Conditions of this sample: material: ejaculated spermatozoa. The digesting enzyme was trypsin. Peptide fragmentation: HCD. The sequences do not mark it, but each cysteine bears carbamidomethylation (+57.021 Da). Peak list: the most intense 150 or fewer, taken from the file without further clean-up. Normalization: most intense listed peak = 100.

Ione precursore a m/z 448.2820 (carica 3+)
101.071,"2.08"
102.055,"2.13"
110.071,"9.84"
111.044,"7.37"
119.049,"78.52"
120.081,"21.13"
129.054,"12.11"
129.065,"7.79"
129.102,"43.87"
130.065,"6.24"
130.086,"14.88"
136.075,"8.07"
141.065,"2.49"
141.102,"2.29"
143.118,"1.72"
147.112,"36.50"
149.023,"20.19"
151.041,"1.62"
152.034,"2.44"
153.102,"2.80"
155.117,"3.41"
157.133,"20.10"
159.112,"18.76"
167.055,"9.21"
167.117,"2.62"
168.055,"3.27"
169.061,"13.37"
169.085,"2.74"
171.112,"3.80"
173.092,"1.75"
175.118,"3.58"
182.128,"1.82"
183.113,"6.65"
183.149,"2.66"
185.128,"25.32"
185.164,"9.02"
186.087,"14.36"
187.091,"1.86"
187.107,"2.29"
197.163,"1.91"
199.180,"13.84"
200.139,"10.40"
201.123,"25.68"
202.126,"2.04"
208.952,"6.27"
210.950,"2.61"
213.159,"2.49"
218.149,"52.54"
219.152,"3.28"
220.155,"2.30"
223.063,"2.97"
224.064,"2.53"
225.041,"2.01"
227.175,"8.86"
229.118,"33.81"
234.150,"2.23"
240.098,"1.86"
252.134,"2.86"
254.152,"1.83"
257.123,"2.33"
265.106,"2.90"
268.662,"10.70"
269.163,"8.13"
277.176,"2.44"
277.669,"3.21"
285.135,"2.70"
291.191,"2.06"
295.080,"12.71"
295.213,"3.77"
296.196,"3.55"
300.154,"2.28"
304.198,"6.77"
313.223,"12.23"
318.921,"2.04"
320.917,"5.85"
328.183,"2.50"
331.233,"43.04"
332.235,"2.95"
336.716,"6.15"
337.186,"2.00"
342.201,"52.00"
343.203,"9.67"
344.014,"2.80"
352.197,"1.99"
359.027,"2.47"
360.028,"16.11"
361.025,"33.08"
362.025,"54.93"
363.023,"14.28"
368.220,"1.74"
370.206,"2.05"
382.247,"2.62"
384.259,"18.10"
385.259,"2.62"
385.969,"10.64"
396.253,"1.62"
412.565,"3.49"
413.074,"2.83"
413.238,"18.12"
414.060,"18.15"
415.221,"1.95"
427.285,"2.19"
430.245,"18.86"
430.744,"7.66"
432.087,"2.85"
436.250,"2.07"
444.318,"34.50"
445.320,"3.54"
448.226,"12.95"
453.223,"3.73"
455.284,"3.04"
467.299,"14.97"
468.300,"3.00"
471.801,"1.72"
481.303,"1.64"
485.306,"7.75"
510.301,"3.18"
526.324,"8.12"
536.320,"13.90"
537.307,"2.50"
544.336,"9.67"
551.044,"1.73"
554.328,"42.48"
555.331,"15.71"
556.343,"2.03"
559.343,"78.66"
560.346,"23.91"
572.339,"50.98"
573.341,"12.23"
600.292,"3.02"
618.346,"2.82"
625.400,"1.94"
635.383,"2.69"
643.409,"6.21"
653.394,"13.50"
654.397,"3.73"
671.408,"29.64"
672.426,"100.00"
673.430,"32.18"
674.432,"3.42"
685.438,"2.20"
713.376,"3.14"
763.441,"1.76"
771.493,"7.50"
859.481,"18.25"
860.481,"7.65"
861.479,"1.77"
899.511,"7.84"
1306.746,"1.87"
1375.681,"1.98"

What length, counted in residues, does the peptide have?
13 residues in total.

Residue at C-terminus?
Lysine, written K.

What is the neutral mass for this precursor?
1341.824 Da [(m/z − 1.00728) × 3].

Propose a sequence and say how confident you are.
KALATSVLDILAK, 0.99

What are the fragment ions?
129.10,y1-H2O
130.09,y1-NH3
147.11,y1
157.13,internal-AL-CO
159.11,internal-SV-CO
173.09,internal-AT
182.13,b2-H2O
183.11,b2-NH3
185.13,internal-AL
185.16,internal-VL-CO
187.11,internal-SV
199.18,internal-IL-CO
200.14,b2
201.12,y2-NH3
202.13,y2-NH3+i
213.16,internal-VL
218.15,y2
219.15,y2+i
227.18,internal-IL
229.12,internal-LD
234.15,b5-H2O²⁺
277.67,b6-H2O²⁺
295.21,b3-H2O
296.20,b3-NH3
313.22,b3
328.18,internal-VLD
331.23,y3
332.24,y3+i
336.72,y6²⁺
342.20,internal-LDI
343.20,internal-LDI+i
384.26,b4
385.26,b4+i
413.24,internal-DILA
415.22,internal-SVLD
444.32,y4
445.32,y4+i
455.28,internal-LDIL
467.30,b5-H2O
468.30,b5-H2O+i
485.31,b5
554.33,b6-H2O
555.33,b6-H2O+i
559.34,y5
560.35,y5+i
572.34,b6
573.34,b6+i
643.41,a7
653.39,b7-H2O
654.40,b7-H2O+i
671.41,b7
672.43,y6
673.43,y6+i
674.43,y6+2i
771.49,y7
899.51,b9

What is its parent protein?
Dynein axonemal heavy chain 1 (DNAH1, Q9P2D7), residues 822 to 834.

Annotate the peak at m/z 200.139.
You are looking at b2 at m/z 200.139, which corresponds to the first 2 residues (KA), charge 1+.

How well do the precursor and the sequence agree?
Computed m/z 448.2817, giving +0.8 ppm error.